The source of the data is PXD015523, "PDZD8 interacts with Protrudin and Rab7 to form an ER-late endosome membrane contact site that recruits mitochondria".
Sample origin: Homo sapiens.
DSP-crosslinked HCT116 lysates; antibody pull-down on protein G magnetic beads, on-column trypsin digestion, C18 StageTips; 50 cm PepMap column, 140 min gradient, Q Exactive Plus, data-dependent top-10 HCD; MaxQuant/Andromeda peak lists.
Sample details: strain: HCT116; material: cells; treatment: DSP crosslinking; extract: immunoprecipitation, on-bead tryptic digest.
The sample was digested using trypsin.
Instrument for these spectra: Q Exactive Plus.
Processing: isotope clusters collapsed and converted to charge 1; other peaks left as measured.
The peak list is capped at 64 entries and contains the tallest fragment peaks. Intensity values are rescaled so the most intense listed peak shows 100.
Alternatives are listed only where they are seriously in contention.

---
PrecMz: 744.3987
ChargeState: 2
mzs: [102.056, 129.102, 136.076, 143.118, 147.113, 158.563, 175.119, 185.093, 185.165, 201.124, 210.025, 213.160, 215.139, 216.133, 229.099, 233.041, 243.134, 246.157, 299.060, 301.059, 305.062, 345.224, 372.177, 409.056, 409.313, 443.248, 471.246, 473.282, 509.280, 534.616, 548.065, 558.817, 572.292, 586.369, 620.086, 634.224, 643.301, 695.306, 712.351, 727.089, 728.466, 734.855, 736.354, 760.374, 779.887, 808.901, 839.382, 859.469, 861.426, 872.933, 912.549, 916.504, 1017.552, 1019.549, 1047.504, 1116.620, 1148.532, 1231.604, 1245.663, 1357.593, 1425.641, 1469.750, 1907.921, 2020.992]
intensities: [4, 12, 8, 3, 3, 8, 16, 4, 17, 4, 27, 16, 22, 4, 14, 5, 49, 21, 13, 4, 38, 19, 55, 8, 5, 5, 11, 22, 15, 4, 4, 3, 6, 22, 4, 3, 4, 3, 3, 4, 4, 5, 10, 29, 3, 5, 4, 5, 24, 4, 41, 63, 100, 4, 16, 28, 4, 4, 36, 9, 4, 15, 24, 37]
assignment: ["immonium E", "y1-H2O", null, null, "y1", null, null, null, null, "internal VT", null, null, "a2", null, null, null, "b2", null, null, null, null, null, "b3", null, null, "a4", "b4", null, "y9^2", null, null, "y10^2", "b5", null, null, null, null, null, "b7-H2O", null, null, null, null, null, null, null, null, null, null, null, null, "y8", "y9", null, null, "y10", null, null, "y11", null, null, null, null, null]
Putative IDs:
* LEEVTGTRGRQNK	99%
Theoretical neutral mass: 1486.7852 Da | Precursor mass error: -1.6 ppm | Bonds covered: 5 of 12 | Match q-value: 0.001 | Taxon: Homo sapiens